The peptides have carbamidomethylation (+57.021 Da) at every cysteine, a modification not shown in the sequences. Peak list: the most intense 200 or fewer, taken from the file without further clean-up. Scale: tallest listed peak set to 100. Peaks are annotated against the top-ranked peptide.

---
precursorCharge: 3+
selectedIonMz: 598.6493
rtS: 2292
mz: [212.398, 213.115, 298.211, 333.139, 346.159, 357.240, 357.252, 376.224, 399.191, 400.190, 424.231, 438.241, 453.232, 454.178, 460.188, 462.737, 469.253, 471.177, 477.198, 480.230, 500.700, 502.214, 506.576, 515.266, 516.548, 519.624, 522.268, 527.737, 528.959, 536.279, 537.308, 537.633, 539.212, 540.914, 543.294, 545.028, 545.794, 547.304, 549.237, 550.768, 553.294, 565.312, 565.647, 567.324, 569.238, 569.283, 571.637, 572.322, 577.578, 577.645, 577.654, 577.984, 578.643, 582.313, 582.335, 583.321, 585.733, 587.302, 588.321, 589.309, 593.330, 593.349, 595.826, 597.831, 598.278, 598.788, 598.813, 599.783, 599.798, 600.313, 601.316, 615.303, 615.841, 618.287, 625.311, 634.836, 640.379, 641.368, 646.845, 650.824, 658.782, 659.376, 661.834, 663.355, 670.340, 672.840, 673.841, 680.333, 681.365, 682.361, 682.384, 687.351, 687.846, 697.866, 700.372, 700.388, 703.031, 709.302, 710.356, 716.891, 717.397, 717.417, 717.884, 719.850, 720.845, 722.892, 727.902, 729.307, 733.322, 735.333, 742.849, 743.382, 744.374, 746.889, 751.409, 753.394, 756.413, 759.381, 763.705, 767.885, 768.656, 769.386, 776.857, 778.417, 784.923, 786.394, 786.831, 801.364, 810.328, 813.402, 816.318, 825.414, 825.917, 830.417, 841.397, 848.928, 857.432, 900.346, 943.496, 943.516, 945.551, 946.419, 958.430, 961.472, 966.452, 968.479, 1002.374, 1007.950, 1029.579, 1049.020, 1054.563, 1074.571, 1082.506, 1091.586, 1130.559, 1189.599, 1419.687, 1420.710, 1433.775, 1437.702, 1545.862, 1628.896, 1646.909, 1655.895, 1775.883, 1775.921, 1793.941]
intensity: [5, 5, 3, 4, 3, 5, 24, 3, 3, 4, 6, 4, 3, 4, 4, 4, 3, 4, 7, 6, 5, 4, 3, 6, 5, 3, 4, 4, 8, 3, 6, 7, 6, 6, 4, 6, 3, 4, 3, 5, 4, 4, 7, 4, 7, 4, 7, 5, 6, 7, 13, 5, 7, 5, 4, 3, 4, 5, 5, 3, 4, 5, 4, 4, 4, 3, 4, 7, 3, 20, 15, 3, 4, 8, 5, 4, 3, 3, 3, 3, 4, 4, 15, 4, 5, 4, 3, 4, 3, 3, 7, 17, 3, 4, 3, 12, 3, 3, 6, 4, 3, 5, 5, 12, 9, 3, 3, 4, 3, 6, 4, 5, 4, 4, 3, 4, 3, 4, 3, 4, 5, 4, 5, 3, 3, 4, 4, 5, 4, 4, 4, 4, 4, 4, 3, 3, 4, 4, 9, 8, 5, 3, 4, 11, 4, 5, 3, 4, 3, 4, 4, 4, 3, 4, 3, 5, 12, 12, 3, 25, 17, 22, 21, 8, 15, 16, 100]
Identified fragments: y3 (357.252), y6 (700.388), y8 (943.516), y9 2+ (545.794), y11 2+ (659.376), y12 2+ (716.891), y13 (1545.862), y14 (1646.909), b11 2+ (661.834), b12 (1437.702), b13 2+ (767.885), y6-H2O (682.384), y14-H2O (1628.896), b12-H2O (1419.687), b12-H2O 2+ (710.356), prec (1793.941), y12 2+ isotope (717.397)
Interpretation: M[Oxidation]TLDKVFDKVEDPIK
Chance of being right: 0.99
Modified residues: oxidation on M1; Chemical formula: C80H132N18O26S; Error: -1.1 ppm; Matched intensity: 28%; Bond coverage: 10 of 14; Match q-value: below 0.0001

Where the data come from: The specimen is from Chryseobacterium nematophagum. The sample: material: culture supernatant (secreted proteins); time: overnight culture; extract: TCA precipitation. Cleavage enzyme: trypsin. Data acquired on timsTOF HT.